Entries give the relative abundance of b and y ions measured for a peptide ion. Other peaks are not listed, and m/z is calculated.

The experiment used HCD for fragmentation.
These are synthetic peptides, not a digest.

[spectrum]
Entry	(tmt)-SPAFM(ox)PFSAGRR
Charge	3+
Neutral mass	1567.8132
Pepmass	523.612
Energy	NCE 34
m=175.12;h=343 "y1"
m=230.14;h=40 "y4(2+)"
m=273.66;h=61 "y5(2+)"
m=317.20;h=232 "b1"
m=347.19;h=20 "y6(2+)"
m=388.24;h=81 "y3"
m=395.72;h=596 "y7(2+)"
m=459.28;h=91 "y4"
m=469.24;h=50 "y8(2+)"
m=485.29;h=767 "b3"
m=542.77;h=10 "y9(2+)"
m=546.31;h=272 "y5"
m=626.82;h=91 "y11(2+)"
m=632.36;h=999 "b4"
m=693.38;h=91 "y6"
m=697.86;h=71 "b11(2+)"
m=779.40;h=202 "b5"
m=790.43;h=293 "y7"

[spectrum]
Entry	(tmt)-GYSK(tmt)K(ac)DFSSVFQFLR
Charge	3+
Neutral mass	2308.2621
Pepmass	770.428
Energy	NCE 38
m=175.12;h=370 "y1"
m=287.19;h=90 "b1"
m=288.20;h=50 "y2"
m=435.27;h=50 "y3"
m=447.78;h=70 "b4(2+)"
m=450.26;h=50 "b2"
m=532.83;h=90 "b5(2+)"
m=537.29;h=30 "b3"
m=563.33;h=50 "y4"
m=590.34;h=999 "b6(2+)"
m=663.88;h=120 "b7(2+)"
m=707.39;h=110 "b8(2+)"
m=710.40;h=90 "y5"
m=750.91;h=270 "b9(2+)"
m=800.44;h=280 "b10(2+)"
m=809.47;h=50 "y6"
m=873.98;h=180 "b11(2+)"
m=887.00;h=30 "y12(2+)"
m=896.50;h=70 "y7"
m=930.51;h=70 "y13(2+)"
m=938.01;h=200 "b12(2+)"
m=983.53;h=100 "y8"
m=1011.54;h=60 "b13(2+)"
m=1012.05;h=80 "y14(2+)"
m=1068.08;h=100 "b14(2+)"
m=1130.60;h=320 "y9"
m=1179.68;h=10 "b6"
m=1245.63;h=80 "y10"
m=1415.73;h=40 "y11"

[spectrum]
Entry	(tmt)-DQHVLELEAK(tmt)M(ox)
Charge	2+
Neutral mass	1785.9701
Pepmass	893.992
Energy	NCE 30
m=166.05;h=40 "y1"
m=345.20;h=839 "b1"
m=473.26;h=519 "b2"
m=476.26;h=50 "b6(2+)"
m=523.31;h=100 "y2"
m=594.35;h=180 "y3"
m=597.32;h=60 "b8(2+)"
m=610.31;h=959 "b3"
m=709.38;h=839 "b4"
m=721.90;h=60 "y10(2+)"
m=723.39;h=100 "y4"
m=811.47;h=999 "b10(2+)"
m=822.47;h=420 "b5"
m=836.47;h=150 "y5"
m=951.51;h=370 "b6"
m=965.52;h=140 "y6"
m=1064.59;h=240 "b7"
m=1078.60;h=270 "y7"
m=1177.67;h=110 "y8"
m=1193.64;h=240 "b8"
m=1264.67;h=180 "b9"
m=1314.73;h=70 "y9"
m=1442.79;h=50 "y10"

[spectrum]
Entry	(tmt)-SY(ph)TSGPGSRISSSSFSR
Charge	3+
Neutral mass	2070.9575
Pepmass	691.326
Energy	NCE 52
m=175.12;h=999 "y1"
m=262.15;h=200 "y2"
m=317.20;h=589 "b1"
m=409.22;h=120 "y3"
m=496.25;h=150 "y4"
m=560.23;h=260 "b2"
m=583.28;h=100 "y5"
m=601.77;h=40 "b9(2+)"
m=661.28;h=150 "b3"
m=670.32;h=130 "y6"
m=748.31;h=110 "b4"
m=757.35;h=290 "y7"
m=805.33;h=270 "b5"
m=870.43;h=150 "y8"
m=959.41;h=40 "b7"

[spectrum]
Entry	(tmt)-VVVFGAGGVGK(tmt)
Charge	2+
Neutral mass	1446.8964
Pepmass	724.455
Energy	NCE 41
m=329.24;h=999 "b1"
m=376.28;h=190 "y1"
m=428.31;h=959 "b2"
m=433.30;h=420 "y2"
m=527.38;h=519 "b3"
m=532.37;h=90 "y3"
m=589.39;h=130 "y4"
m=646.41;h=260 "y5"
m=674.44;h=150 "b4"
m=717.45;h=120 "y6"
m=731.47;h=150 "b5"
m=774.47;h=310 "y7"
m=802.50;h=70 "b6"
m=859.52;h=50 "b7"
m=916.55;h=90 "b8"
m=921.54;h=270 "y8"
m=1015.61;h=30 "b9"
m=1020.60;h=130 "y9"
m=1072.64;h=20 "b10"
m=1119.67;h=90 "y10"

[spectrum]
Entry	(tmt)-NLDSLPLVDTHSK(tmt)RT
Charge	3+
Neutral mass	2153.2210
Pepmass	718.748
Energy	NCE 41
m=120.07;h=30 "y1"
m=276.17;h=40 "y2"
m=344.21;h=549 "b1"
m=360.73;h=40 "y4(2+)"
m=457.30;h=180 "b2"
m=479.79;h=789 "y6(2+)"
m=537.30;h=30 "y7(2+)"
m=572.32;h=959 "b3"
m=586.83;h=50 "y8(2+)"
m=659.36;h=999 "b4"
m=691.90;h=280 "y10(2+)"
m=720.46;h=90 "y4"
m=772.44;h=699 "b5"
m=791.96;h=110 "y12(2+)"
m=857.52;h=110 "y5"
m=869.49;h=80 "b6"
m=958.56;h=190 "y6"
m=982.58;h=120 "b7"
m=1073.59;h=70 "y7"
m=1081.65;h=40 "b8"
m=1172.66;h=60 "y8"
m=1196.67;h=90 "b9"
m=1285.74;h=50 "y9"
m=1382.80;h=200 "y10"

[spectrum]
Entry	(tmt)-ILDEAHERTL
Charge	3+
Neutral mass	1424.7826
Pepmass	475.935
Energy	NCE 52
m=132.10;h=64 "y1"
m=233.15;h=106 "y2"
m=328.18;h=64 "y5(2+)"
m=343.25;h=999 "b1"
m=389.25;h=149 "y3"
m=456.34;h=298 "b2"
m=518.29;h=191 "y4"
m=542.28;h=85 "y9(2+)"
m=571.37;h=701 "b3"
m=655.35;h=64 "y5"
m=700.41;h=85 "b4"